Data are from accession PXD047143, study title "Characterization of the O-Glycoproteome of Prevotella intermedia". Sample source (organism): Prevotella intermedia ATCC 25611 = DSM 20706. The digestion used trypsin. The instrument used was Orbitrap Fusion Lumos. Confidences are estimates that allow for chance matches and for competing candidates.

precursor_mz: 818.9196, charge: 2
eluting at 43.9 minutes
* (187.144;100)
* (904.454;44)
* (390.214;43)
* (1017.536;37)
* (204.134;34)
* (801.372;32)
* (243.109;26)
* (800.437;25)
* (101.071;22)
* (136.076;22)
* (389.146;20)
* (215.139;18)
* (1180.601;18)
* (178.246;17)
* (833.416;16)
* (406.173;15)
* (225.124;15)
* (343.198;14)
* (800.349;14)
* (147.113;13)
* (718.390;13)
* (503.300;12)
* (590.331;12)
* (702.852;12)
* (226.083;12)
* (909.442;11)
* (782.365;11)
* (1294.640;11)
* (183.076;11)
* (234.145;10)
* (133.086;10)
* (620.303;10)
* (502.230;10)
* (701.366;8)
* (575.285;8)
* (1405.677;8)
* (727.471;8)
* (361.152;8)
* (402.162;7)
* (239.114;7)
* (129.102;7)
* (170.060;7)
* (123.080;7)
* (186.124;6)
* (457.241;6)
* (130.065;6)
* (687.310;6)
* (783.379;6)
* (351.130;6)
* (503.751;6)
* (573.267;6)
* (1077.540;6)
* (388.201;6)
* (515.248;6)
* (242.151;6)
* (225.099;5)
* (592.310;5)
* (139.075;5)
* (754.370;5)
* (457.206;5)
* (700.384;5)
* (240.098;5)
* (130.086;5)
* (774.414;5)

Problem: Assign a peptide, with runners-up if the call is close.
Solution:
1) TIQNYLADQSLWGK 0.99

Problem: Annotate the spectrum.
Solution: {"a2+": 187.144, "y8+": 904.454, "y3+": 390.214, "y9+": 1017.536, "y2+": 204.134, "int. QN": 243.109, "Q immonium": 101.071, "Y immonium": 136.076, "b2+": 215.139, "y10+": 1180.601, "y7+": 833.416, "int. QNY": 406.173, "b3+": 343.198, "y1+": 147.113, "y6+": 718.390, "y4+": 503.300, "y5+": 590.331, "y12-H2O++": 702.852, "y11+": 1294.640, "b5+": 620.303, "y6-NH3+": 701.366, "y12-NH3+": 1405.677, "int. ADQS": 402.162, "y1-H2O+": 129.102, "y2-H2O+": 186.124, "b4+": 457.241, "int. IQ": 242.151, "a5+": 592.310, "y6-H2O+": 700.384, "y1-NH3+": 130.086}

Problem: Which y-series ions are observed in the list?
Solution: y1, y2, y3, y4, y5, y6, y7, y8, y9, y10 and y11.